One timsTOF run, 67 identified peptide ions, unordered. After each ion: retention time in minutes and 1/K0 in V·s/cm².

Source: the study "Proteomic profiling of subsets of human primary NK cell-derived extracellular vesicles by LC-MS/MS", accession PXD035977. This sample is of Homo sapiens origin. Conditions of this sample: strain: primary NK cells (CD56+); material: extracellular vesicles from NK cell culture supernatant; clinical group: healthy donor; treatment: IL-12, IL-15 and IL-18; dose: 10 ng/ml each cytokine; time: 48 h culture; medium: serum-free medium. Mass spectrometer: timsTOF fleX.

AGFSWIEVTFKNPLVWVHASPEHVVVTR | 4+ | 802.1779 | 50.4 min | 1.020
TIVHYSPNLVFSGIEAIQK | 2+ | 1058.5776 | 39.8 min | 1.254
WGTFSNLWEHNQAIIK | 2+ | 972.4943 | 35.6 min | 1.208
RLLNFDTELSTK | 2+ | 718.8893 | 25.5 min | 1.040
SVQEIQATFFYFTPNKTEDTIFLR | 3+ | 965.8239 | 52.7 min | 1.045
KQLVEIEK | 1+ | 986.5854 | 51.7 min | 1.218
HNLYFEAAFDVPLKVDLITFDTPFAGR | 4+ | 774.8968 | 58.0 min | 1.043
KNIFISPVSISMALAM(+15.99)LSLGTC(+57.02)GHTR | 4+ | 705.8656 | 54.7 min | 0.987
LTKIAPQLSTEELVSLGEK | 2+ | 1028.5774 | 33.6 min | 1.235
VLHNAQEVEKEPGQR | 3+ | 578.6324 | 8.1 min | 0.881
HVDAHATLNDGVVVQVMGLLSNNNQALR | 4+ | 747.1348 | 48.9 min | 1.057
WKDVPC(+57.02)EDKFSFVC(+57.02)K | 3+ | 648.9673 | 23.6 min | 0.900
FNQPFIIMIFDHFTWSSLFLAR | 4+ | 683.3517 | 65.3 min | 0.941
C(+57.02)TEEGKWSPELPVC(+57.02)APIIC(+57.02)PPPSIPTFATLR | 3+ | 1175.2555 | 53.9 min | 1.131
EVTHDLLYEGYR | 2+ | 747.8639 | 21.3 min | 1.027
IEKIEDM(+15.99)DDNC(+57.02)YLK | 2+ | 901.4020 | 16.9 min | 1.134
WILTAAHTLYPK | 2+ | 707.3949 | 27.0 min | 1.073
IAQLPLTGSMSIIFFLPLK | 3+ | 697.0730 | 64.4 min | 1.007
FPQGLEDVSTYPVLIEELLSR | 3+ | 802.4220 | 63.2 min | 1.040
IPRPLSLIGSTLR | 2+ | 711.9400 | 32.7 min | 1.056
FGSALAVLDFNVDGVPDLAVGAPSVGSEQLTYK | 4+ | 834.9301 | 58.3 min | 1.089
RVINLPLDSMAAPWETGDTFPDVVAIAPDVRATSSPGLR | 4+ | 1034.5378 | 57.6 min | 1.184
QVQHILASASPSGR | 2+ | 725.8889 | 11.2 min | 1.023
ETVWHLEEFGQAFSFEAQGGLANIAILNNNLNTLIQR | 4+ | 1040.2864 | 62.3 min | 1.219
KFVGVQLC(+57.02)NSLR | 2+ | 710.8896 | 20.9 min | 1.019
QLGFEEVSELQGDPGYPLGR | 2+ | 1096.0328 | 41.3 min | 1.219
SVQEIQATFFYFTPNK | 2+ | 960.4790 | 45.8 min | 1.148
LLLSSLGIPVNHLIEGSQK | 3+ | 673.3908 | 43.6 min | 0.895
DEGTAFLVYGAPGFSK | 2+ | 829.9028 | 40.4 min | 1.069
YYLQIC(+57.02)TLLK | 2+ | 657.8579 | 40.8 min | 0.979
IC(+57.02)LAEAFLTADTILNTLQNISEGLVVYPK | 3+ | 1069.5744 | 65.8 min | 1.244
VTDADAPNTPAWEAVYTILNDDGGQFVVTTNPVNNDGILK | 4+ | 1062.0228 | 61.6 min | 1.209
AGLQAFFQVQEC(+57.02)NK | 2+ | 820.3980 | 33.7 min | 1.066
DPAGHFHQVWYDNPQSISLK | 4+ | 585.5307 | 28.1 min | 0.881
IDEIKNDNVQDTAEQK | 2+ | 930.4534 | 11.2 min | 1.120
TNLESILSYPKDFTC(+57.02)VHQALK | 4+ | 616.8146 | 37.7 min | 0.888
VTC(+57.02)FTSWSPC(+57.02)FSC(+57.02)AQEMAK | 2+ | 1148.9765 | 36.8 min | 1.244
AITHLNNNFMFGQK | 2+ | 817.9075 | 23.2 min | 1.091
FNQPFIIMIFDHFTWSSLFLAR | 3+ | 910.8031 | 65.3 min | 1.152
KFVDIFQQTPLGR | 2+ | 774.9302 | 33.6 min | 1.061
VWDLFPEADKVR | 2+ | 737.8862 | 33.3 min | 1.058
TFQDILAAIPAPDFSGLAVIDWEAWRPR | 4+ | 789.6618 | 64.0 min | 1.100
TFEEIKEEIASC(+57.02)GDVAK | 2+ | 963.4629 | 27.8 min | 1.233
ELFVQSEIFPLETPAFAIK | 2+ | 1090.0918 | 57.3 min | 1.273
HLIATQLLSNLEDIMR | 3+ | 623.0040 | 54.6 min | 0.906
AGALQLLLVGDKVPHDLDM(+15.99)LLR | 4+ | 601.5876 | 51.2 min | 0.898
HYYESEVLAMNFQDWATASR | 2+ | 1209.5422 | 41.5 min | 1.267
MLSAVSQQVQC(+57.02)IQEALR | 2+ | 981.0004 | 41.2 min | 1.161
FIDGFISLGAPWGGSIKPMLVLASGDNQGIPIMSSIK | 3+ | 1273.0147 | 61.3 min | 1.246
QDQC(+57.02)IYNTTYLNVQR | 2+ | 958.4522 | 26.4 min | 1.155
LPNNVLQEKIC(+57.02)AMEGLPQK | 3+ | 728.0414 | 32.6 min | 0.948
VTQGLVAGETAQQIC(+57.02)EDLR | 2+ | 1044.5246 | 33.0 min | 1.206
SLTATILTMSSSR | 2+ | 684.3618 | 38.2 min | 1.043
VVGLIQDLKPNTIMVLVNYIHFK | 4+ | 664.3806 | 57.0 min | 0.955
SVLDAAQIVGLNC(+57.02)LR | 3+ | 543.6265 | 43.9 min | 0.875
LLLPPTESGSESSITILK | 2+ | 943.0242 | 39.4 min | 1.164
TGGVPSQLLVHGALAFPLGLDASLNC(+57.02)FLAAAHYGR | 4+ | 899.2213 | 60.1 min | 1.157
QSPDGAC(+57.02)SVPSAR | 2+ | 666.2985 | 9.5 min | 0.957
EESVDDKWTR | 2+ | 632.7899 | 10.4 min | 0.928
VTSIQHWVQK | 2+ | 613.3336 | 12.7 min | 0.920
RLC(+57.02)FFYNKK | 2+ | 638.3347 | 12.1 min | 0.959
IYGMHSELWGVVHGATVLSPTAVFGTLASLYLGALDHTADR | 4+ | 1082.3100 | 64.4 min | 1.273
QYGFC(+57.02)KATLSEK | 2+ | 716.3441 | 55.2 min | 1.028
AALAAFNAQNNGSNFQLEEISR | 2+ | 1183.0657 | 38.7 min | 1.267
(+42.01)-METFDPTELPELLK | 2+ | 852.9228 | 60.3 min | 1.122
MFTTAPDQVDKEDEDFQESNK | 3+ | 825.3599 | 22.4 min | 0.947
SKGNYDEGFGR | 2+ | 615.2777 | 8.6 min | 0.922